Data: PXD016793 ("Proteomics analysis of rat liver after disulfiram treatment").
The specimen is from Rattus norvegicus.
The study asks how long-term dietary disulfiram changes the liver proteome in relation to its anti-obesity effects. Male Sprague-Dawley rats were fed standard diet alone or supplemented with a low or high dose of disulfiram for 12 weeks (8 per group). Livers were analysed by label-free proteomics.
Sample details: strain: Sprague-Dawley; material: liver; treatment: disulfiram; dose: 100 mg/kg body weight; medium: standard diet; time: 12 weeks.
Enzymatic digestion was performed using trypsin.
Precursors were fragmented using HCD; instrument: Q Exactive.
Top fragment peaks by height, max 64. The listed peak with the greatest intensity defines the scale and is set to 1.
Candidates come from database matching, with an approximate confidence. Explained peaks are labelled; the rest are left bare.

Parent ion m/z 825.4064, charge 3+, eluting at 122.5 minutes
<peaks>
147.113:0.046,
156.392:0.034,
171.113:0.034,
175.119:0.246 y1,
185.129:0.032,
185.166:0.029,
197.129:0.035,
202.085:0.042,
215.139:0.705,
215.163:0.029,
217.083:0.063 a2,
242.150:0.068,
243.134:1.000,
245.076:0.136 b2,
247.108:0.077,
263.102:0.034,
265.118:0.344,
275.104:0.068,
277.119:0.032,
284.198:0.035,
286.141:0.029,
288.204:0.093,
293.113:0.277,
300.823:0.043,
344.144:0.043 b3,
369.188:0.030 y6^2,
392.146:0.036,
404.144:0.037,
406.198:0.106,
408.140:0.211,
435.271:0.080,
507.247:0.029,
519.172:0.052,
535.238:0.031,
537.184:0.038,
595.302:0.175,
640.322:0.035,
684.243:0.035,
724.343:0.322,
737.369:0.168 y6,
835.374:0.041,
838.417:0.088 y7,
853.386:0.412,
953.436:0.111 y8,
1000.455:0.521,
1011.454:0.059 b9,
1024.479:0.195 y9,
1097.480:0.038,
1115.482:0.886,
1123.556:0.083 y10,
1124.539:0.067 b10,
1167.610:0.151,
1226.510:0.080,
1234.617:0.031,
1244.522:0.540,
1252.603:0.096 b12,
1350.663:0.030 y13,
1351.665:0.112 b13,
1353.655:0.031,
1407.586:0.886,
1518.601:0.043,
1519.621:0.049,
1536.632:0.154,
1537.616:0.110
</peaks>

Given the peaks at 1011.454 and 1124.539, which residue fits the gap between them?
Taking the difference yields 113.085, in agreement with leucine or isoleucine (L/I), residue mass 113.084.

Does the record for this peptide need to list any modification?
The answer is yes: carbamidomethylation on C5.

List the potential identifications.
DEVTC(cam)VGHIIGAVVADTPEHAQR
Estimated confidence: 99%
Probable co-eluting peptide: IEYEDFEEC(cam)FLR (2+, m/z 825.36): b2 243.134, y2 288.204, b3 406.198, y3 435.271, b4 535.238, y4 595.302, y5 724.343, y6 853.386, y7 1000.455, y8 1115.482, y9 1244.522, y10 1407.586, y11 1536.632